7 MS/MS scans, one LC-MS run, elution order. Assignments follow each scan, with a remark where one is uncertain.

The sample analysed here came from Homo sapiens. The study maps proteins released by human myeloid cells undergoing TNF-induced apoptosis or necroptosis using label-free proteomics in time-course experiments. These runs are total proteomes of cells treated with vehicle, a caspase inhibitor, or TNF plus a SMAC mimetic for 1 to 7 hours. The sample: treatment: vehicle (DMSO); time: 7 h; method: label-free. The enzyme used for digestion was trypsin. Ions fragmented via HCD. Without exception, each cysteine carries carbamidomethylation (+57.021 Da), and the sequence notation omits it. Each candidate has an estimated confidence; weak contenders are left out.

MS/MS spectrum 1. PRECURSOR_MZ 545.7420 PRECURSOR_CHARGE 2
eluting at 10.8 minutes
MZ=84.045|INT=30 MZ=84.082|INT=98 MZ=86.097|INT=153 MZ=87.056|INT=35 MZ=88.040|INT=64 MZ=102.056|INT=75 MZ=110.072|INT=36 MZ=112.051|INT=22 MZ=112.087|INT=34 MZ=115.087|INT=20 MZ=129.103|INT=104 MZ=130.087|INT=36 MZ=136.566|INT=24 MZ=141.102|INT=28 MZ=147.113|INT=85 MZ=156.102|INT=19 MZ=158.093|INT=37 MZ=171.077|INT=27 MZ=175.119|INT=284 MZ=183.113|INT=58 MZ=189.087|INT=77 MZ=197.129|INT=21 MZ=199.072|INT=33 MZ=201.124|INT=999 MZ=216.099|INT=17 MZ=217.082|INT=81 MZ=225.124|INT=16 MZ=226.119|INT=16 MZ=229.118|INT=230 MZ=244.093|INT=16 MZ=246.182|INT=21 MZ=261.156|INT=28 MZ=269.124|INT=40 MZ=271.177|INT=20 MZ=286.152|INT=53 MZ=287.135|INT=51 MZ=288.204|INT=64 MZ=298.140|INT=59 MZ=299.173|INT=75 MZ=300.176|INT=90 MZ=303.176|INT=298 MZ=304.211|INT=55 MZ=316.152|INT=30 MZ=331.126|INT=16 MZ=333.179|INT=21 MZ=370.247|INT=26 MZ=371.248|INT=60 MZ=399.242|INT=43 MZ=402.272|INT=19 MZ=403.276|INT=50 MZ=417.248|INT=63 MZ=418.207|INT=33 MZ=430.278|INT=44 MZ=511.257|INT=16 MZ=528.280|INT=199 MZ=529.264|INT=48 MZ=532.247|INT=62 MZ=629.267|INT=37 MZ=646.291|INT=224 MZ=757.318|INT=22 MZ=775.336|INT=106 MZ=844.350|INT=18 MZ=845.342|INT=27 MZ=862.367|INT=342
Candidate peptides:
* DLSENNDQR (confidence 99%)
Protein match: Golgi membrane protein 1 (GOLM1, Q8NBJ4)
Fragment assignments: y(1) = 175.119 | y(2) = 303.176 | y(3) = 418.207 | y(4) = 532.247 | y(5) = 646.291 | y(6) = 775.336 | y(7) = 862.367 | b(2) = 229.118 | b(3) = 316.152 | y(1)-NH3 = 158.093 | y(2)-NH3 = 286.152 | y(5)-NH3 = 629.267 | y(6)-H2O = 757.318 | y(7)-H2O = 844.350 | y(7)-NH3 = 845.342 | b(3)-H2O = 298.140 | a(1) = 88.040 | a(2) = 201.124 | SE-CO internal = 189.087 | SE-H2O internal = 199.072 | EN-CO internal = 216.099 | SE internal = 217.082 | EN internal = 244.093 | SEN internal = 331.126 | imm E-H2O = 84.045 | imm L/I = 86.097 | imm N = 87.056 | imm E = 102.056 | imm R-NH3 = 112.087

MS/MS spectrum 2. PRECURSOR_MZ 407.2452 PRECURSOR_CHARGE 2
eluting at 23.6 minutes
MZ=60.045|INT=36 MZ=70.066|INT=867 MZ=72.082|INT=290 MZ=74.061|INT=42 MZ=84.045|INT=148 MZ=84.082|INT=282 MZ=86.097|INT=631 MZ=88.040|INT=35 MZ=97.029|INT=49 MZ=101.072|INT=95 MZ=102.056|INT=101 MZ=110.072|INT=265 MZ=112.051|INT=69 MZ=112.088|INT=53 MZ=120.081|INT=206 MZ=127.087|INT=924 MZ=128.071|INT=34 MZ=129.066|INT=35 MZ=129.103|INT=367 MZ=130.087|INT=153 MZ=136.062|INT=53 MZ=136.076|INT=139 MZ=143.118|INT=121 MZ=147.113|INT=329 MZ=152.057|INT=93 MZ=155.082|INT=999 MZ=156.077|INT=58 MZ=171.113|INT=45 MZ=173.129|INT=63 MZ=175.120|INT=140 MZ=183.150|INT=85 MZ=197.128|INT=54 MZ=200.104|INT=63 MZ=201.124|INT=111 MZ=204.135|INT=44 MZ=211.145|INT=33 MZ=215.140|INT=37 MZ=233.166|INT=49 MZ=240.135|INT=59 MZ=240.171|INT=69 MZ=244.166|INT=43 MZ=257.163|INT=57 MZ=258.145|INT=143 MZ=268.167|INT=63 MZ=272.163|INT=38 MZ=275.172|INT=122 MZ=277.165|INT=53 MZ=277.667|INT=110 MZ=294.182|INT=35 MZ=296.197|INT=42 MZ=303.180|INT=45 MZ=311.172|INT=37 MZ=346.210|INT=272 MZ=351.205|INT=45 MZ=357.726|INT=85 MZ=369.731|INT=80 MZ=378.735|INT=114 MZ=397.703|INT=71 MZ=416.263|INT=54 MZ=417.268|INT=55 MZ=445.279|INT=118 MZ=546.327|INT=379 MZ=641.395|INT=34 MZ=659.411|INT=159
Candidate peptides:
* GPLTVAQK (confidence 99%)
Protein match: Exosome complex component 10 (EXOSC10, Q01780)
Fragment assignments: y(1) = 147.113 | y(2) = 275.172 | y(3) = 346.210 | y(4) = 445.279 | y(5) = 546.327 | y(6) = 659.411 | y(7)^2 = 378.735 | b(2) = 155.082 | b(3) = 268.167 | y(1)-H2O = 129.103 | y(1)-NH3 = 130.087 | y(2)-H2O = 257.163 | y(2)-NH3 = 258.145 | y(6)-H2O = 641.395 | y(7)-H2O^2 = 369.731 | b(4)-H2O = 351.205 | a(2) = 127.087 | a(3) = 240.171 | VA-CO internal = 143.118 | VA internal = 171.113 | TV-CO internal = 173.129 | PL-CO internal = 183.150 | LT-H2O internal = 197.128 | AQ internal = 200.104 | TV internal = 201.124 | PL internal = 211.145 | LT internal = 215.140 | TVA internal = 272.163 | imm P = 70.066 | imm V = 72.082 | imm T = 74.061 | imm Q-NH3 = 84.045 | imm K-NH3 = 84.082 | imm L/I = 86.097 | imm Q = 101.072

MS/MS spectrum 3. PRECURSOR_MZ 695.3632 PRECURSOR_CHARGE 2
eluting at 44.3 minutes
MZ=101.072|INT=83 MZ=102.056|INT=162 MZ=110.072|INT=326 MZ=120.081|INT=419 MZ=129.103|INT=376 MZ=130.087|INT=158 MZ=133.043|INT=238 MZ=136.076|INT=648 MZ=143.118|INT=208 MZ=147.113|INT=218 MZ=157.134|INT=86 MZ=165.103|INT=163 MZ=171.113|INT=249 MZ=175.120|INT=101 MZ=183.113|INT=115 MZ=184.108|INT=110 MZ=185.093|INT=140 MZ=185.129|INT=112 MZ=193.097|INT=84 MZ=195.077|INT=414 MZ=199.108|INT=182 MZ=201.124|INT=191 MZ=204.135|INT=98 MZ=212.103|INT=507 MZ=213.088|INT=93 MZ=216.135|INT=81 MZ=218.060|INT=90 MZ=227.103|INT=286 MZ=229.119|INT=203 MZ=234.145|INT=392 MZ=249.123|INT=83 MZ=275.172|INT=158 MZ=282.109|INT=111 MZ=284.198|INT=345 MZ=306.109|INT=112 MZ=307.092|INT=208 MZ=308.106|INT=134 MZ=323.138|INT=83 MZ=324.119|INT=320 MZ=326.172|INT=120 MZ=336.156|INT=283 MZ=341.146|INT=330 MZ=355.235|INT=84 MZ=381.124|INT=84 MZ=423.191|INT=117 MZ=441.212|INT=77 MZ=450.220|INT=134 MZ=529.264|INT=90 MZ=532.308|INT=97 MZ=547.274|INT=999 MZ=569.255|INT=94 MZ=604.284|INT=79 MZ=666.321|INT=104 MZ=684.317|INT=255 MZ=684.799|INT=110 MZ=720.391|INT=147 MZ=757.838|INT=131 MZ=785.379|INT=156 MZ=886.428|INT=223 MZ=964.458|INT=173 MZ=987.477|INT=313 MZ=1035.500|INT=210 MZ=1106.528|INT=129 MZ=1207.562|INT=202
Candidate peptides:
* AVLAAASPYFHDK (confidence 55%)
Fragment assignments: y(1) = 147.113 | y(8) = 964.458 | y(9) = 1035.500 | y(10) = 1106.528 | b(2) = 171.113 | b(3) = 284.198 | b(4) = 355.235 | y(1)-H2O = 129.103 | y(1)-NH3 = 130.087 | a(2) = 143.118 | imm H = 110.072 | imm F = 120.081 | imm Y = 136.076
Probable second peptide in the scan: NPEVEFCGYTTTHPSESK (3+), giving b(2) = 212.103 | y(2) = 234.145 | b(3) = 341.146 | y(4) = 450.220 | y(5) = 547.274 | b(5) = 569.255 | y(7) = 785.379 | y(8) = 886.428 | y(9) = 987.477 | y(11) = 1207.562

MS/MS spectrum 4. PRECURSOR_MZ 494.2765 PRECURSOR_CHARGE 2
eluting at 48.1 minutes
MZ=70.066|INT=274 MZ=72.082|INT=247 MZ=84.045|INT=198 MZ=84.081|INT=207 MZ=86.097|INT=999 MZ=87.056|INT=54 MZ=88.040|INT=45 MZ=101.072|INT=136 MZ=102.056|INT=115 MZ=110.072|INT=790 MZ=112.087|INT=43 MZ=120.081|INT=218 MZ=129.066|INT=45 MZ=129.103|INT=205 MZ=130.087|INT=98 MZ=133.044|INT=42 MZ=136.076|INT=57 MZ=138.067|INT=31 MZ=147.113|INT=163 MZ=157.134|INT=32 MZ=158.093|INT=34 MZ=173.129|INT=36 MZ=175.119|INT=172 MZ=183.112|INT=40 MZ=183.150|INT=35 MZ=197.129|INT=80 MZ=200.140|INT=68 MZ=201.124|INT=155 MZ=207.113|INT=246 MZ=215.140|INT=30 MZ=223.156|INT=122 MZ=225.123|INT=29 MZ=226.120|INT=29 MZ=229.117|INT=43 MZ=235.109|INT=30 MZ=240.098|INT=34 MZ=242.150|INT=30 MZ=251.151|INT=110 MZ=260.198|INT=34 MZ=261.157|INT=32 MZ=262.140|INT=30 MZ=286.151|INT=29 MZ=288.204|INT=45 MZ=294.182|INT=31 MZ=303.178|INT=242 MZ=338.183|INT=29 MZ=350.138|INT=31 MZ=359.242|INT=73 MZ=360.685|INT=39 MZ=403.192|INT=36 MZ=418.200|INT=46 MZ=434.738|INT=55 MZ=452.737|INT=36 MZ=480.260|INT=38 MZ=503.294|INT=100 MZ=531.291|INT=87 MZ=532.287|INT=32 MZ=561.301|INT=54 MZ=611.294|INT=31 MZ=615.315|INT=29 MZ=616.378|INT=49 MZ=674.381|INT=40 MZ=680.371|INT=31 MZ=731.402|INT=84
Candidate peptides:
* EEILSGALR (confidence 65%)
Fragment assignments: y(1) = 175.119 | y(2) = 288.204 | y(3) = 359.242 | y(5) = 503.294 | y(6) = 616.378 | y(1)-NH3 = 158.093 | a(1) = 102.056 | GAL internal = 242.150 | imm E-H2O = 84.045 | imm L/I = 86.097 | imm R-NH3 = 112.087
Probable second peptide in the scan: HLSLCHGLSDLAR (3+), giving b(2) = 251.151 | b(3) = 338.183 | y(5) = 561.301 | b(5) = 611.294 | y(6) = 674.381 | y(7) = 731.402

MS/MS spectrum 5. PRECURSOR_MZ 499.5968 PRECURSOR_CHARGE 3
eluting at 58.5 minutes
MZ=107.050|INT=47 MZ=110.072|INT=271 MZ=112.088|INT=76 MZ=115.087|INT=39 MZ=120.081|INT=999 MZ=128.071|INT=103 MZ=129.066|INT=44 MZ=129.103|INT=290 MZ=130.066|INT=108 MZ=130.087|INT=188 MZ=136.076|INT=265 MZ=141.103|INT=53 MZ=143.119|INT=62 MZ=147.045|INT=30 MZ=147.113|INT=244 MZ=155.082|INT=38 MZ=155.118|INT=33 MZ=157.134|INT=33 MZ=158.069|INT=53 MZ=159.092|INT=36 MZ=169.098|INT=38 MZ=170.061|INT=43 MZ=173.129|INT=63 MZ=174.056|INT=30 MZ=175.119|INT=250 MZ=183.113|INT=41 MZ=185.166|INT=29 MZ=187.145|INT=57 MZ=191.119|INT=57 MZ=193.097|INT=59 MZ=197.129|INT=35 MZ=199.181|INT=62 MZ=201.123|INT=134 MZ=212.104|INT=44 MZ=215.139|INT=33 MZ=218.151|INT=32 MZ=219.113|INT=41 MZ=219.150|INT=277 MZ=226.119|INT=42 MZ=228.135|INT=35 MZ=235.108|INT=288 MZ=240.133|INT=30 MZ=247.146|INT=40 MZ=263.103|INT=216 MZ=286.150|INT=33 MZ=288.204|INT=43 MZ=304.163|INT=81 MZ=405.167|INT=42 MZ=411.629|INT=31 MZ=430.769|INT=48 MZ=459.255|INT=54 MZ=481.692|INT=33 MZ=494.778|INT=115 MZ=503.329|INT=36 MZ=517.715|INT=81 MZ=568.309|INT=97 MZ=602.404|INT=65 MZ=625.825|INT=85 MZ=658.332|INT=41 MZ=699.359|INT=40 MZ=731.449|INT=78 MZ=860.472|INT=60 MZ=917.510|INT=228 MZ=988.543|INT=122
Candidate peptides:
* VFDFAGEEVRVTK (confidence 99%)
Protein match: Craniofacial development protein 1 (CFDP1, Q9UEE9)
Fragment assignments: y(1) = 147.113 | y(4) = 503.329 | y(5) = 602.404 | y(6) = 731.449 | y(8) = 917.510 | y(8)^2 = 459.255 | y(9) = 988.543 | y(9)^2 = 494.778 | y(10)^2 = 568.309 | y(11)^2 = 625.825 | y(12)^2 = 699.359 | b(2) = 247.146 | y(1)-H2O = 129.103 | y(1)-NH3 = 130.087 | a(2) = 219.150 | AG internal = 129.066 | VT-CO internal = 173.129 | VT-H2O internal = 183.113 | FA-CO internal = 191.119 | VT internal = 201.123 | FA internal = 219.113 | FD-CO internal = 235.108 | FD internal = 263.103 | imm R-NH3 = 112.088 | imm F = 120.081

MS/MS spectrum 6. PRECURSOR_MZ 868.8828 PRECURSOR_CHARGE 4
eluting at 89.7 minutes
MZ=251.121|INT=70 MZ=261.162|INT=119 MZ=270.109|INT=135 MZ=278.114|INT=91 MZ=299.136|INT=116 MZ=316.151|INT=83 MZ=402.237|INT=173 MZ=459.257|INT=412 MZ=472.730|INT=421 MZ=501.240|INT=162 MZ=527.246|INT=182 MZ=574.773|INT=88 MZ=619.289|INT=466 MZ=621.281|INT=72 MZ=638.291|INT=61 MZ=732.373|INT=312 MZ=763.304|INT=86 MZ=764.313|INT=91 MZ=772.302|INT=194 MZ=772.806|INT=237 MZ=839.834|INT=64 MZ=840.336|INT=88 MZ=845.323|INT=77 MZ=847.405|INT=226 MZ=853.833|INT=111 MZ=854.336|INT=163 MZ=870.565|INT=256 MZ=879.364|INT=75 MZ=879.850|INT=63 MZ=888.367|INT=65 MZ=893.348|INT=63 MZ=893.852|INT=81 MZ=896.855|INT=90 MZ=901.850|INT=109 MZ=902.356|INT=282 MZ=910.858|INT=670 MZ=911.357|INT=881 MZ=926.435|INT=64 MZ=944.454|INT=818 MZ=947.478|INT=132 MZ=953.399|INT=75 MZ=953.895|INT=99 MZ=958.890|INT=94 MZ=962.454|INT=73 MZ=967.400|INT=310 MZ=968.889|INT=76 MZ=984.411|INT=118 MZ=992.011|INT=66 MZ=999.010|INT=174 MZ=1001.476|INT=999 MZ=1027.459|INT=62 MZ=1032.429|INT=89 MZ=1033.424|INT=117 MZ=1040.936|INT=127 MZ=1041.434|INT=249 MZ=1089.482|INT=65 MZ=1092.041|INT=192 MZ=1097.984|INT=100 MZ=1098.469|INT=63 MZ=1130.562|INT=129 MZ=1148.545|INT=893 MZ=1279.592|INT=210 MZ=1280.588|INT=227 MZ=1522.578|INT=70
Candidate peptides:
* LFPNSLDQTDM[+15.9949]HGDSEYNIMFGPDICGPGTK (confidence 90%)
Protein match: Calreticulin (CALR, P27797)
Fragment assignments: y(4) = 402.237 | y(5) = 459.257 | y(6) = 619.289 | y(7) = 732.373 | y(8) = 847.405 | y(9) = 944.454 | y(9)^2 = 472.730 | y(10) = 1001.476 | y(10)^2 = 501.240 | y(11) = 1148.545 | y(11)^2 = 574.773 | y(12) = 1279.592 | y(20)^2 = 1097.984 | b(2) = 261.162 | b(18)^2 = 1040.936 | y(9)-H2O = 926.435 | y(20)-NH3^2 = 1089.482 | b(18)-NH3^2 = 1032.429 | GPD internal = 270.109 | YN internal = 278.114 | PNS internal = 299.136 | SLD internal = 316.151 | PNSLD internal = 527.246 | b(18)^2 iso1 = 1041.434 | y(12) iso1 = 1280.588

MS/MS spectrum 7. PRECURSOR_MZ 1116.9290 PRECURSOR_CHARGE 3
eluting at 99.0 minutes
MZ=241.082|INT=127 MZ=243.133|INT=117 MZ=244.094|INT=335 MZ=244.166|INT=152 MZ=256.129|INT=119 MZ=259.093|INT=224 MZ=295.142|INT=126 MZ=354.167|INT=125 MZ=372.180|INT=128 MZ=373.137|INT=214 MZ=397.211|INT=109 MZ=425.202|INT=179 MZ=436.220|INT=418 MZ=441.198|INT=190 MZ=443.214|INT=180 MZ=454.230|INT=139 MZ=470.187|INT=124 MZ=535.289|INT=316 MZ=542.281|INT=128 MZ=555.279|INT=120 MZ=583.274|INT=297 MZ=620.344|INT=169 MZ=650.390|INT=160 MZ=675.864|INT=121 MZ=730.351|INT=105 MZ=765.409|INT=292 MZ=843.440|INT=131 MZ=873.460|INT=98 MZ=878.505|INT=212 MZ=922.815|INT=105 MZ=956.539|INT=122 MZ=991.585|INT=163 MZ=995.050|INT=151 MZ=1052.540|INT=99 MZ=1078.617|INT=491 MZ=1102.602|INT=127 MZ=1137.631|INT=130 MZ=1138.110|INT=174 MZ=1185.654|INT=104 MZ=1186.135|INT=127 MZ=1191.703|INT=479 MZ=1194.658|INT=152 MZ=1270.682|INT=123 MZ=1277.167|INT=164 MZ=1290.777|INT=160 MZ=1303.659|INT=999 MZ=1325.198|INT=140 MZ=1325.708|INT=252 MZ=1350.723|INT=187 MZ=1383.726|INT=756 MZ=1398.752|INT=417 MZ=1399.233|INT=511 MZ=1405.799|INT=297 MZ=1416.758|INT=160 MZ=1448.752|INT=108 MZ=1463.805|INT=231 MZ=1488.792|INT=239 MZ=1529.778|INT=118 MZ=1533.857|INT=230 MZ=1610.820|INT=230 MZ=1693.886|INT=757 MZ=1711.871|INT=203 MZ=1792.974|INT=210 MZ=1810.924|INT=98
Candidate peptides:
* [+42.0106]-VNPTVFFDIAVDGEPLGRVSFELFADKVPK (confidence 90%)
Protein match: Peptidyl-prolyl cis-trans isomerase A (PPIA, P62937)
Fragment assignments: y(2) = 244.166 | y(18)^2 = 995.050 | y(19)^2 = 1052.540 | y(21)^2 = 1137.631 | y(24)^2 = 1325.198 | y(25)^2 = 1398.752 | b(2) = 256.129 | b(4) = 454.230 | y(22)-NH3^2 = 1185.654 | b(4)-H2O = 436.220 | b(5)-H2O = 535.289 | y(24)^2 iso1 = 1325.708